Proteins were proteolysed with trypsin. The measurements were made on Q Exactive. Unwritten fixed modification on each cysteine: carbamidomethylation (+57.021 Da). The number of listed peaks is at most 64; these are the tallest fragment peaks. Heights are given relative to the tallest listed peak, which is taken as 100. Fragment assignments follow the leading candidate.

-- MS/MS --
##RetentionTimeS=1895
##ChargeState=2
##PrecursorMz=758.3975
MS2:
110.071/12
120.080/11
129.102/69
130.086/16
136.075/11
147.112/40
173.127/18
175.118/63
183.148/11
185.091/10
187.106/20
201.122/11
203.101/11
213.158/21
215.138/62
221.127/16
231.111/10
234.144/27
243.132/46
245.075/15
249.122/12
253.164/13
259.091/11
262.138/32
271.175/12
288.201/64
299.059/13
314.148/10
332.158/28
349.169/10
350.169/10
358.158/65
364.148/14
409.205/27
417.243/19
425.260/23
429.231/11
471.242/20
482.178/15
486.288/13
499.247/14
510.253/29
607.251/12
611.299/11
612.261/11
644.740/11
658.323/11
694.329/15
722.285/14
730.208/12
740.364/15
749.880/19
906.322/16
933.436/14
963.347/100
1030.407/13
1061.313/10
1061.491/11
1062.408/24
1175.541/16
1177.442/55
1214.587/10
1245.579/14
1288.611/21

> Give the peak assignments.
* 175.12 = y1+ +R
* 288.20 = y2+ +I
* 425.26 = y3+ +H
* 933.44 = y7+
* 1061.49 = y8+ +Q
* 1175.54 = y9+ +N
* 1288.61 = y10+ +I
* 271.18 = y2-NH3+
* 749.88 = prec-NH3++
* 110.07 = H immonium
* 136.08 = Y immonium

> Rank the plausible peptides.
KVINQETYDHIR (almost certain)

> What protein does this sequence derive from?
PYD and CARD domain containing (LOC115567534, A0A671Y314), residues 142 to 153.

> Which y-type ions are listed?
y1, y2, y3, y7, y8, y9 and y10.

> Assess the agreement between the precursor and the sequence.
By calculation the m/z is 758.3993, which means an error of -2.4 ppm.